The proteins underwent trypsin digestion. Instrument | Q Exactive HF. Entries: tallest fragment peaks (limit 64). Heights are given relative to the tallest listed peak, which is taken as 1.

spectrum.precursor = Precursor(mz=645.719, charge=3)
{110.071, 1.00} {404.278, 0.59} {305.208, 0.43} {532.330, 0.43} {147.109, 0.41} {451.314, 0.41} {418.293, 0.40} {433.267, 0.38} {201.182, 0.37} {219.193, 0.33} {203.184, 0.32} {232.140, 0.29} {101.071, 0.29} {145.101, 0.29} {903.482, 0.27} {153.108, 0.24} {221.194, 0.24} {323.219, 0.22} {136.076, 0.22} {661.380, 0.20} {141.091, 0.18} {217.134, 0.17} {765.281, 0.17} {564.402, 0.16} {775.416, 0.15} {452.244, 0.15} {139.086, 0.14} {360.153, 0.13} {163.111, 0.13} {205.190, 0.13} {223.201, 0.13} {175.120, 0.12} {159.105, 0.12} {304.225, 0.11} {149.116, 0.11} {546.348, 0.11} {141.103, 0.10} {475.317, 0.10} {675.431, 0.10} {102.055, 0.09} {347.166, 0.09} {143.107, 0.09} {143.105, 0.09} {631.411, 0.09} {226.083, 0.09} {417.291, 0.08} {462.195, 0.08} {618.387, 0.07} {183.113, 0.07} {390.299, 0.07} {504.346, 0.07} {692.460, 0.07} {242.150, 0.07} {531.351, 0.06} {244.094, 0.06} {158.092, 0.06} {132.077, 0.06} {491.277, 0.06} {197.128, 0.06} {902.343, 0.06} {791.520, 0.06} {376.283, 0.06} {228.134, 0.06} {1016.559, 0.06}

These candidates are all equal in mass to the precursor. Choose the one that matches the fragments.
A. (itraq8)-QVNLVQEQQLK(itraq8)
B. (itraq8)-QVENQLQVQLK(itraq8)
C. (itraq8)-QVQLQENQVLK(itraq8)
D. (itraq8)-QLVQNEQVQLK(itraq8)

Selected: B, (itraq8)-QVENQLQVQLK(itraq8).

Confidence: high
Marked peaks: 451.31: y1, 564.40: y2, 692.46: y3, 791.52: y4, 433.27: b1, 532.33: b2, 661.38: b3, 775.42: b4, 903.48: b5, 1016.56: b6, 675.43: y3-NH3, 504.35: a2, 101.07: Imm-Q, 102.06: Imm-E, 305.21: tag ion